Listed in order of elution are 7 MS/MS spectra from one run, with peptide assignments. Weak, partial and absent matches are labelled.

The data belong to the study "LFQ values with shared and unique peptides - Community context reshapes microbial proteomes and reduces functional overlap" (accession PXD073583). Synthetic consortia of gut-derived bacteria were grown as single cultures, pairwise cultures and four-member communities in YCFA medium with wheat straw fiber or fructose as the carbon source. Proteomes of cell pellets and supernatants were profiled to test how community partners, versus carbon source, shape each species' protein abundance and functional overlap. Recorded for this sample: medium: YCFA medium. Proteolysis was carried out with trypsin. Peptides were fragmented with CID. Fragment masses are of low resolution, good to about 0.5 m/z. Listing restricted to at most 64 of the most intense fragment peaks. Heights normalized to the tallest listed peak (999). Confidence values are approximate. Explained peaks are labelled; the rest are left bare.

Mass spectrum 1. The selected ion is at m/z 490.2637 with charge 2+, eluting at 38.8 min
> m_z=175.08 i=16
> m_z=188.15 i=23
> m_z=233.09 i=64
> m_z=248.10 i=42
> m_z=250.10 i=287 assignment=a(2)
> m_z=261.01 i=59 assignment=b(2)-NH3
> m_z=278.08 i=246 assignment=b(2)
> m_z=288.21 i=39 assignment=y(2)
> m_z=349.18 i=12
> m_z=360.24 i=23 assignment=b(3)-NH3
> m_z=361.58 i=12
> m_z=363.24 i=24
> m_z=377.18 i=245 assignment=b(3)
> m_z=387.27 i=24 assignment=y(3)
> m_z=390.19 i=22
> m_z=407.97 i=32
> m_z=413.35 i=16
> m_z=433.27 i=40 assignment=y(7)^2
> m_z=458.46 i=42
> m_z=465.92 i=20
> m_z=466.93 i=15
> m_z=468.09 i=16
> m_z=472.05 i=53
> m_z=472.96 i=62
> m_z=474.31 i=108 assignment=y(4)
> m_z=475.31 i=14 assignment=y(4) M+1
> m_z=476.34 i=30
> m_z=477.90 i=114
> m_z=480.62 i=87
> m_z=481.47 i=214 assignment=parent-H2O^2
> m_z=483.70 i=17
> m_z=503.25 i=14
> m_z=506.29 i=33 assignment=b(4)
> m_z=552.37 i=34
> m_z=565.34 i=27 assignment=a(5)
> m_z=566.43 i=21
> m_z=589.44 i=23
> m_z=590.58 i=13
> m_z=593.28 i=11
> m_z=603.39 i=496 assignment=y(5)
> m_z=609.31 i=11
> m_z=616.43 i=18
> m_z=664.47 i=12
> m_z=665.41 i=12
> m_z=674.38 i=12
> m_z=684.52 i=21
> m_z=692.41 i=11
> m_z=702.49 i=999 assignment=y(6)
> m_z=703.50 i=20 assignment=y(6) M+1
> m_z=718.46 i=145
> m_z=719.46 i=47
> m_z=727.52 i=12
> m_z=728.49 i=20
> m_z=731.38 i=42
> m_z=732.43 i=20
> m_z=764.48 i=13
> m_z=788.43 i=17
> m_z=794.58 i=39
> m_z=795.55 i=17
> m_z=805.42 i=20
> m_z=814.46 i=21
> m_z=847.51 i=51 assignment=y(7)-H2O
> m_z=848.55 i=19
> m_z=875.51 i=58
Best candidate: NYVESVIR
Estimated confidence: 0.99
Molecular formula: C43H70N12O14

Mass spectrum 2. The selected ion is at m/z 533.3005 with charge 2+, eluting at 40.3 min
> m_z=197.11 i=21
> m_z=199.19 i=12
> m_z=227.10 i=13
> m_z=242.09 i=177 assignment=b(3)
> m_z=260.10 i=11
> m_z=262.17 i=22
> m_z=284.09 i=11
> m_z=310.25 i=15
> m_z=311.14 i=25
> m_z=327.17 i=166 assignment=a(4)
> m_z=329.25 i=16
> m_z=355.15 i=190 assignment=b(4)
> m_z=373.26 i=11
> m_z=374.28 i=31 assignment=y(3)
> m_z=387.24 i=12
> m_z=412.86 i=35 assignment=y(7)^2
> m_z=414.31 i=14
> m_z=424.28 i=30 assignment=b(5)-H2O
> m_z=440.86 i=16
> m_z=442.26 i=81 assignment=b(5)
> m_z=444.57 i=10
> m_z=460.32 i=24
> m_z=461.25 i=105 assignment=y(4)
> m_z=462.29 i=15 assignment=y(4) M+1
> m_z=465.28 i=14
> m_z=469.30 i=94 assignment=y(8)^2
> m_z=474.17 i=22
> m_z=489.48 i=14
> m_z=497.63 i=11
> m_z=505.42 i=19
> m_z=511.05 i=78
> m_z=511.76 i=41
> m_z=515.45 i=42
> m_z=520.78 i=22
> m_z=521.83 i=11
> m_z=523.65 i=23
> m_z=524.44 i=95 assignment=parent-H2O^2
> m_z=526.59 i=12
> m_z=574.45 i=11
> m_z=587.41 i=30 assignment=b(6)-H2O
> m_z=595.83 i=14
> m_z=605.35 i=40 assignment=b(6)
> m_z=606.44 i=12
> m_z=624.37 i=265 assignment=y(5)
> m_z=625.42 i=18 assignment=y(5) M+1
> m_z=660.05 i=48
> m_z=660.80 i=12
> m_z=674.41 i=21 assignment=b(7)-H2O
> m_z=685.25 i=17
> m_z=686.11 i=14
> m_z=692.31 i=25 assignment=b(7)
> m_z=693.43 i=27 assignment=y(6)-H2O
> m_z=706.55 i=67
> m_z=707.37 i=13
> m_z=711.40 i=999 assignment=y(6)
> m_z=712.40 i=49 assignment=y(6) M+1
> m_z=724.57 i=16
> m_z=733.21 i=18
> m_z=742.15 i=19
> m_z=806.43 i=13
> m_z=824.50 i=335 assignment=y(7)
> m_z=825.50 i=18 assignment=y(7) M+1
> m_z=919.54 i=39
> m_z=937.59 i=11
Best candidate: AGLISYSNIK
Estimated confidence: 0.99
Molecular formula: C48H80N12O15

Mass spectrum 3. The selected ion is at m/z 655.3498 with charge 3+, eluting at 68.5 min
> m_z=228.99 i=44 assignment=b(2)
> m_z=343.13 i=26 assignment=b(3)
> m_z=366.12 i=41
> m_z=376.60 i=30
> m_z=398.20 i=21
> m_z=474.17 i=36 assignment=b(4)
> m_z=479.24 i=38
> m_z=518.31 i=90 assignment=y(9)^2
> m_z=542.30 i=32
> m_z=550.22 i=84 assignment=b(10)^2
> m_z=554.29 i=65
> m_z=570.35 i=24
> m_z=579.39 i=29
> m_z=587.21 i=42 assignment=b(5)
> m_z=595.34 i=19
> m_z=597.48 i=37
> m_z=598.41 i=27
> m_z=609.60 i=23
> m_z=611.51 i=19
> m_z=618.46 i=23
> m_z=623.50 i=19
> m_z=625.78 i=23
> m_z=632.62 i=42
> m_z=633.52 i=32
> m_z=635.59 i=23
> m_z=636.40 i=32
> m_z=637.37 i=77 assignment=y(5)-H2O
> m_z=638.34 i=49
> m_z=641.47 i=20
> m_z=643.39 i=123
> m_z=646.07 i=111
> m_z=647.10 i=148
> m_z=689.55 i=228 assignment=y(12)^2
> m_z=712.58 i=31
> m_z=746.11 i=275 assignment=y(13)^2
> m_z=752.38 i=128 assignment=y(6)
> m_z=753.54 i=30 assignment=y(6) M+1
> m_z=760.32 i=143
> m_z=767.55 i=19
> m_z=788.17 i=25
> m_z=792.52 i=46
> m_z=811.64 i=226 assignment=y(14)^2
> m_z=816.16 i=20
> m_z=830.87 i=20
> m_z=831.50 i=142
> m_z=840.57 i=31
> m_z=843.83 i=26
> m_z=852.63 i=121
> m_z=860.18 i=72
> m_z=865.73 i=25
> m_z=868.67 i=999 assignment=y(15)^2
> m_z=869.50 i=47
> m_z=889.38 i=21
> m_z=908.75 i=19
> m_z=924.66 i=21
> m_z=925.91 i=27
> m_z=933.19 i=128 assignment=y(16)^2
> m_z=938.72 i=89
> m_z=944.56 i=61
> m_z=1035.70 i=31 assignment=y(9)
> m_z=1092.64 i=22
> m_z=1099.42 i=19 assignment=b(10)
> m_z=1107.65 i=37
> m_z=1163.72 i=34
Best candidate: VENMINEVGLLPEHLTR
Estimated confidence: 0.99
Molecular formula: C85H142N24O27S

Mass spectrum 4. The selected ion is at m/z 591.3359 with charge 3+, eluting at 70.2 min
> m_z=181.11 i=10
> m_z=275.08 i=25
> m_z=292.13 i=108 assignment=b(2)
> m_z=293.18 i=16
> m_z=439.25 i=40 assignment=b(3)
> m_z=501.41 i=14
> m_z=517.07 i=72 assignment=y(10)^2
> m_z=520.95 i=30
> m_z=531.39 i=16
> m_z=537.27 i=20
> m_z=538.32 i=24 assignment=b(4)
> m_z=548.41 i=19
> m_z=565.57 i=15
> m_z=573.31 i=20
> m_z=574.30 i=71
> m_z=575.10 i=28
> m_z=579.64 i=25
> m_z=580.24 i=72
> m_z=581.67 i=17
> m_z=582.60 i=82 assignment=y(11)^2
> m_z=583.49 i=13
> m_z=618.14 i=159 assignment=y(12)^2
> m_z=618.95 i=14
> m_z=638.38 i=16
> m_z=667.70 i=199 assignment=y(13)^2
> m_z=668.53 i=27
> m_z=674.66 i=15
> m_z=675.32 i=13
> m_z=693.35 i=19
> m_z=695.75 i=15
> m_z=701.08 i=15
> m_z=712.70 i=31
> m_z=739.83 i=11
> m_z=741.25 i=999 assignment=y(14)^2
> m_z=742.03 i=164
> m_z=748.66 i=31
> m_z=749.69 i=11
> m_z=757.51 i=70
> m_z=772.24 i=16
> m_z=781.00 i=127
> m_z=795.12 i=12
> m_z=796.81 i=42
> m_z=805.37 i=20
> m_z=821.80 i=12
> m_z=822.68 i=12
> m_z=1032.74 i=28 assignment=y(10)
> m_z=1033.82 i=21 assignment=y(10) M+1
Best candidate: YQFVAMPLALHGVVVK
Estimated confidence: 0.99
Molecular formula: C85H134N20O19S

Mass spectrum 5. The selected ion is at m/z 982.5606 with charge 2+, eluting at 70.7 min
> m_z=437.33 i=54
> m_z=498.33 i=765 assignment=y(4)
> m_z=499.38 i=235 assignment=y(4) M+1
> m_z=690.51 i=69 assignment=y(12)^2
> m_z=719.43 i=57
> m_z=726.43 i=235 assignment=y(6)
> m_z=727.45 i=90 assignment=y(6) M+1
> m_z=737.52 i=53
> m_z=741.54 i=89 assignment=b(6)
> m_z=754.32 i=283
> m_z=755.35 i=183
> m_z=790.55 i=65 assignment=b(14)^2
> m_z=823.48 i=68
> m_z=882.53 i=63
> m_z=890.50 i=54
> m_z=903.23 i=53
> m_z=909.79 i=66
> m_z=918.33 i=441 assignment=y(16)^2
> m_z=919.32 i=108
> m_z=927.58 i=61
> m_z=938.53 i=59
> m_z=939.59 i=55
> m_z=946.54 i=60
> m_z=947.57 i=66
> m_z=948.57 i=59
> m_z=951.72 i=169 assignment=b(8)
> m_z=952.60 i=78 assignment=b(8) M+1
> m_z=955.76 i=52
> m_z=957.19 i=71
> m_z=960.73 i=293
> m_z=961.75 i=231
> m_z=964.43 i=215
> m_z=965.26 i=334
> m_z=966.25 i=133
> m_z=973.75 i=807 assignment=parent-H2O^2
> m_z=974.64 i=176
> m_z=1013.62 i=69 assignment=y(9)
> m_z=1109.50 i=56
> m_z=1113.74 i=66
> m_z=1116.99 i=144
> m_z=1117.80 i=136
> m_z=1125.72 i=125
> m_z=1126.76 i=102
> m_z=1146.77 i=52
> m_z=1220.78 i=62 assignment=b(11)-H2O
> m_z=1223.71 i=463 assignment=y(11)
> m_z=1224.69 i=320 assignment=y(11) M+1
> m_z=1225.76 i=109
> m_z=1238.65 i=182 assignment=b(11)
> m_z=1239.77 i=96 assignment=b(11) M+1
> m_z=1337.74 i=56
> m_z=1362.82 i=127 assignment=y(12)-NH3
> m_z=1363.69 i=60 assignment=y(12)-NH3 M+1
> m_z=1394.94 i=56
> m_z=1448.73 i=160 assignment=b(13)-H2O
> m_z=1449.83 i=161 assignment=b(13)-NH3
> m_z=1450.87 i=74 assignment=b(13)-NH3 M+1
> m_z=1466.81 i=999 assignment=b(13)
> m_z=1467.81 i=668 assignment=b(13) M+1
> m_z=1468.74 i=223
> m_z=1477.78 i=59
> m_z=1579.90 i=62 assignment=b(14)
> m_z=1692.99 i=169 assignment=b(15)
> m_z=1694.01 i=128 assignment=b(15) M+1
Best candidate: EITQIRPLSAEIDLIPR
Estimated confidence: 0.99
Molecular formula: C87H150N24O27

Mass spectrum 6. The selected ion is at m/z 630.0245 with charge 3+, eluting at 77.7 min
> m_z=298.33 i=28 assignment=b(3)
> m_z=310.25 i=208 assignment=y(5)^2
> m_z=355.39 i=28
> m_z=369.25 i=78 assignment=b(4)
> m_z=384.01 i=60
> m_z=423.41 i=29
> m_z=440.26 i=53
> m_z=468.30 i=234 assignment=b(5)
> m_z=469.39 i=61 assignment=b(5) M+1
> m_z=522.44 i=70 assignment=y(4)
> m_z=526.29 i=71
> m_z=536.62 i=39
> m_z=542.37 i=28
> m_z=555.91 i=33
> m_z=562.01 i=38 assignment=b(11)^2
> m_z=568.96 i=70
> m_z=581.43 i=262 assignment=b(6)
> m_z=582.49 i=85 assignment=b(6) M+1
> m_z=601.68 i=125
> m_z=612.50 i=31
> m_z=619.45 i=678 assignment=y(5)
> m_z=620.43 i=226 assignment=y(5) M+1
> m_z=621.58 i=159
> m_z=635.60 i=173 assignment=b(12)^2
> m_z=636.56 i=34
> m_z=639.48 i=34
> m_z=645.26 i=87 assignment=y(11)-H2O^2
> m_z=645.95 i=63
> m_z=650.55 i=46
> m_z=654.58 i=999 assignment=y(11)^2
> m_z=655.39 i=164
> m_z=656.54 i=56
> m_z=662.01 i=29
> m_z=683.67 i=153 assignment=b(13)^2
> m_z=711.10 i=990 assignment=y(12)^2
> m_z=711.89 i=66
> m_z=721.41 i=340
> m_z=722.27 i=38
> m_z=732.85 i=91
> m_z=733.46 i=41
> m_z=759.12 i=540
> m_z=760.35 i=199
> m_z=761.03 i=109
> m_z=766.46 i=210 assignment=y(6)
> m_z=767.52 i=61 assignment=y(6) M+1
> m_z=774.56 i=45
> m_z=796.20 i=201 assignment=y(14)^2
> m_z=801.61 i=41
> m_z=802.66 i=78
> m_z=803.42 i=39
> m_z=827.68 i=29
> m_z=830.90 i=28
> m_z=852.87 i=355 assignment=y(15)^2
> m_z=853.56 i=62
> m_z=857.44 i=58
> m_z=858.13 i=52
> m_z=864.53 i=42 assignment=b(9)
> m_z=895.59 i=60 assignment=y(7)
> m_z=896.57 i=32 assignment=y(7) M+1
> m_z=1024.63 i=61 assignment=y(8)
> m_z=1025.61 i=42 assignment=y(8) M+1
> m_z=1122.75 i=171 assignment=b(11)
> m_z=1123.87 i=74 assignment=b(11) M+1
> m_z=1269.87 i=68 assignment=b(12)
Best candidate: ALLAVLPSVEEFPYAIR
Estimated confidence: 0.99
Molecular formula: C90H142N20O24

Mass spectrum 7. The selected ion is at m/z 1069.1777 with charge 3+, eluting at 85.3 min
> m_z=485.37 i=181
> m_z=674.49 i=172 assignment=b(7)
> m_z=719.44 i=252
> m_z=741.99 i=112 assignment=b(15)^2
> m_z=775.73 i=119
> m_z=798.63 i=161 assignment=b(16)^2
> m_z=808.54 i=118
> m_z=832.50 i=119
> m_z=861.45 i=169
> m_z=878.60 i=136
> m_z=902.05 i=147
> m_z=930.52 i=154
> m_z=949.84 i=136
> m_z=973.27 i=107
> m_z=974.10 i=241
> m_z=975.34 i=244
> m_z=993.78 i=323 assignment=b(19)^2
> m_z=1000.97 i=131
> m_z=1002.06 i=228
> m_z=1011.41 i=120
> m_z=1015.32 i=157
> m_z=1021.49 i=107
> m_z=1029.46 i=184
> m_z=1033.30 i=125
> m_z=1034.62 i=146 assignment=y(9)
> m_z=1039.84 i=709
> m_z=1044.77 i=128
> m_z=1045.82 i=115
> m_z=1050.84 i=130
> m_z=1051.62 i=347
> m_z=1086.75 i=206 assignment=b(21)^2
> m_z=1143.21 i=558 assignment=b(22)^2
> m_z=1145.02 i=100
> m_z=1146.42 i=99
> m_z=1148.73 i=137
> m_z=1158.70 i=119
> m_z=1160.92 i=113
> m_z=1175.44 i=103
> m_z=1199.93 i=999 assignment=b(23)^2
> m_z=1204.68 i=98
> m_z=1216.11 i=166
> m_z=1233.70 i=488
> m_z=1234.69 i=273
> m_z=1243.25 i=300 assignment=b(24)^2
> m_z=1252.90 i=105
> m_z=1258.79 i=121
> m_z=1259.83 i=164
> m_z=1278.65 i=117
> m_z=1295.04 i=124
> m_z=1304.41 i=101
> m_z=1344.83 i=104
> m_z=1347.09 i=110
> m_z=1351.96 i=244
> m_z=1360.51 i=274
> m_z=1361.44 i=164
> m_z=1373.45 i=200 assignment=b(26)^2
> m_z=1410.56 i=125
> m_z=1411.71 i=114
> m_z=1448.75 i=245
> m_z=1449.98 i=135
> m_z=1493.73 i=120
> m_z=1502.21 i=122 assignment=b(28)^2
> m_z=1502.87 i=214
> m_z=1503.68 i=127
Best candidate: IAGVDMSTPAPIEEALDQFDALISEMEELA
Estimated confidence: 0.60